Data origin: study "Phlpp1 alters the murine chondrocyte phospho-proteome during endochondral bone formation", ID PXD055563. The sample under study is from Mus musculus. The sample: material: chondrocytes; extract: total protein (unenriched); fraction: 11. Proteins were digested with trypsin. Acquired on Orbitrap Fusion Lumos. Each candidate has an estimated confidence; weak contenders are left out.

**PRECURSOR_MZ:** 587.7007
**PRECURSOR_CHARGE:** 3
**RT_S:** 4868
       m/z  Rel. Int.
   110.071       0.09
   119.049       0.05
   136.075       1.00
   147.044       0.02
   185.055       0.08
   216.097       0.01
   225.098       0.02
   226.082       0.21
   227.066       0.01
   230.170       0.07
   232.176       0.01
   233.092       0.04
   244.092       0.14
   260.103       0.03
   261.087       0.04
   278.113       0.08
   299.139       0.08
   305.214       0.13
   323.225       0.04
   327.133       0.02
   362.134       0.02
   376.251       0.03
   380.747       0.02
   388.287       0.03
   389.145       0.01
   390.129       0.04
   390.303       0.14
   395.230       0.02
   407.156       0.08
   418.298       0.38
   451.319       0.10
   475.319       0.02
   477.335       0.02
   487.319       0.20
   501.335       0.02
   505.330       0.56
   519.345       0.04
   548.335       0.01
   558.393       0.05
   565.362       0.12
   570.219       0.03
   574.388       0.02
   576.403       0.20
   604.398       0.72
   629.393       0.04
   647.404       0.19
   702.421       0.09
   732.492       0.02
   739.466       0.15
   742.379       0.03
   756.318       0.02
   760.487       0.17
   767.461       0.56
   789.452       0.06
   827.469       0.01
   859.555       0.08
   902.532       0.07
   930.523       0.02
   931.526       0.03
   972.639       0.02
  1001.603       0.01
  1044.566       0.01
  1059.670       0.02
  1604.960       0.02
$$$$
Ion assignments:
110.071,Imm-H
305.214,tag ion
390.303,a(1)
395.230,y(4)²⁺
418.298,b(1)
451.319,y(1)
501.335,b(2)-H2O
519.345,b(2)
548.335,y(2)-NH3
565.362,y(2)
629.393,b(3)-H2O
647.404,b(3)
702.421,y(3)
732.492,a(4)
760.487,b(4)
789.452,y(4)
859.555,b(5)
902.532,y(5)
972.639,b(6)
1001.603,y(6)
1059.670,b(7)
Call: (tmtpro)-ITQLVLSHNK(tmtpro) (almost certain)
PTMs: a TMTpro tag on the N-terminus and a TMTpro tag on K10
Formula: C67[13C]14H139N17[15N]4O21
Mass error: -0.2 ppm
Cleavages seen: 9 of 9
Protein match: Ras suppressor protein 1 (Rsu1, Q01730)
Position in protein: 42-51
Stretches of unproven order: none